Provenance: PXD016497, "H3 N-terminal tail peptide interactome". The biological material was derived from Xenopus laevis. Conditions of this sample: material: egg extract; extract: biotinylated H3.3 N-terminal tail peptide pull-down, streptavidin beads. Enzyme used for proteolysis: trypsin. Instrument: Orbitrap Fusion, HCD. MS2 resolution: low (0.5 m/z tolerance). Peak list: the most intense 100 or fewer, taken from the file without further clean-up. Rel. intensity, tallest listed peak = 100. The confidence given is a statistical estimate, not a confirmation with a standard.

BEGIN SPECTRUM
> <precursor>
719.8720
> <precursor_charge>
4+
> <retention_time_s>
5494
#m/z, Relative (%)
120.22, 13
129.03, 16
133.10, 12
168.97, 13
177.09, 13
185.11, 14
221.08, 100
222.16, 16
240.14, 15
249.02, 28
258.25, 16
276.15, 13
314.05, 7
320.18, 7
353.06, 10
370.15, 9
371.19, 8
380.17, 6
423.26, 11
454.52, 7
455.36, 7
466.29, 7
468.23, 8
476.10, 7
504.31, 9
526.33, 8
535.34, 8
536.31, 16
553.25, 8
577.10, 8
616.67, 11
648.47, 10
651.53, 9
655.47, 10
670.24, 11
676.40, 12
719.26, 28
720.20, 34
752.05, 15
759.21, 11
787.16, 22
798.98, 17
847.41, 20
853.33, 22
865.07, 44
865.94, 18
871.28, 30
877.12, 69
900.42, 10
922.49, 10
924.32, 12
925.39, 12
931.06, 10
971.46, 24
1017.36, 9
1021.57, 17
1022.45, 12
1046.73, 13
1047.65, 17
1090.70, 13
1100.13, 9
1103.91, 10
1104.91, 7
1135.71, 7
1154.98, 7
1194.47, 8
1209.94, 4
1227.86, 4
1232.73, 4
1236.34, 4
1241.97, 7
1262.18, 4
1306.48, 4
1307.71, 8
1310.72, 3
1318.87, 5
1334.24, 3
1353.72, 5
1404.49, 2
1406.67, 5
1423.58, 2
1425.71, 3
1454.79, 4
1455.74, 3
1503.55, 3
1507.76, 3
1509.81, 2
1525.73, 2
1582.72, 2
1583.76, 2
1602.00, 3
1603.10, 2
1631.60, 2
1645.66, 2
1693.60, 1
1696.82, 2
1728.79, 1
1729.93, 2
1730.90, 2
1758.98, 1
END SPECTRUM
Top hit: TFAYTNHTVLPEALERWPVDLFEK, probability 99%
Modified residues: none | Calculated monoisotopic mass: 2875.4545 Da | Mass error: +1.5 ppm | Share of listed intensity explained: 45% | Backbone bonds with an ion: 14 of 23 | Observed mass: 2875.459 Da | Order taken from the database: T1-F2, T5-H7, V9-L10, P11-E12, A13-L14, E15-R16, P18-V19, E23-K24
Assigned peaks: {"120.22": "Imm-F", "129.03": "y1-H2O", "221.08": "a2", "249.02": "b2", "258.25": "y2-H2O", "276.15": "y2", "320.18": "b3", "423.26": "y3", "536.31": "y4", "577.10": "y14(3+)", "651.53": "y5", "670.24": "a6", "752.05": "y12(2+)", "798.98": "y20(3+)", "847.41": "y7", "853.33": "y21(3+)", "865.07": "y14(2+)", "877.12": "y22(3+)", "922.49": "b16(2+)", "971.46": "y16(2+)", "1017.36": "b9-H2O", "1021.57": "y17(2+)", "1227.86": "b21(2+)", "1318.87": "y10", "1728.79": "y14", "1729.93": "y14 isotope"}